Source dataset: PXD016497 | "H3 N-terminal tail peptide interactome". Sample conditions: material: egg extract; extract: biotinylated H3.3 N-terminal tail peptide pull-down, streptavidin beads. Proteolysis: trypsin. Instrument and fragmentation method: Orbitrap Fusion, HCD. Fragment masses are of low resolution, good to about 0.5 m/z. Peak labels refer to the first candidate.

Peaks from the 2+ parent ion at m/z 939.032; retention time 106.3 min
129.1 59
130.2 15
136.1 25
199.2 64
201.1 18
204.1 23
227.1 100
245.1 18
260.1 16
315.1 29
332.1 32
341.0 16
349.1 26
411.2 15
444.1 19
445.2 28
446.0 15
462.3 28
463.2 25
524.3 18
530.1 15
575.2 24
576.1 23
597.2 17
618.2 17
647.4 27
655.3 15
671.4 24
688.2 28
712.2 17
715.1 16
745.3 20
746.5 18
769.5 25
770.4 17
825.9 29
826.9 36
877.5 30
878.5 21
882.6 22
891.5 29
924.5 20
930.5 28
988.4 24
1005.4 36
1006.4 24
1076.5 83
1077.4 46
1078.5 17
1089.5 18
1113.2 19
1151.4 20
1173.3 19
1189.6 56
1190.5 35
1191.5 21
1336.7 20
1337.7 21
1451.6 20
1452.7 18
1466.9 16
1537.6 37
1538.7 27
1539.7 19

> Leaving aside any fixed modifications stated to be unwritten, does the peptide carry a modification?
No modification to report.

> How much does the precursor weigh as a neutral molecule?
The expression (m/z − 1.00728) × 2 evaluates to 1876.049 Da.

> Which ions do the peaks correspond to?
129.1 [y1-H2O], 199.2 [a2], 204.1 [y2], 227.1 [b2], 315.1 [y3-NH3], 332.1 [y3], 445.2 [y4-H2O], 463.2 [y4], 524.3 [b5-NH3], 647.4 [y6], 671.4 [b6-NH3], 688.2 [b6], 769.5 [y14++], 825.9 [y15++], 877.5 [y8], 878.5 [y8 M+1], 882.6 [y16++], 988.4 [y9-NH3], 1005.4 [y9], 1006.4 [y9 M+1], 1076.5 [y10], 1077.4 [y10 M+1], 1189.6 [y11], 1190.5 [y11 M+1], 1336.7 [y12], 1337.7 [y12 M+1], 1537.6 [y14], 1538.7 [y14 M+1]

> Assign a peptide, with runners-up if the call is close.
ILLSNFLAQTEALMKGK [high, 99%]

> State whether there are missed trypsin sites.
The peptide has 1, after K15.

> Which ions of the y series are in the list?
y2, y3, y4, y6, y8, y9, y10, y11, y12, y14, y15 and y16.

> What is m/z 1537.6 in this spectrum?
The peak at m/z 1537.6 comes from y14, that is, the last 14 residues (SNFLAQTEALMKGK), charge 1+.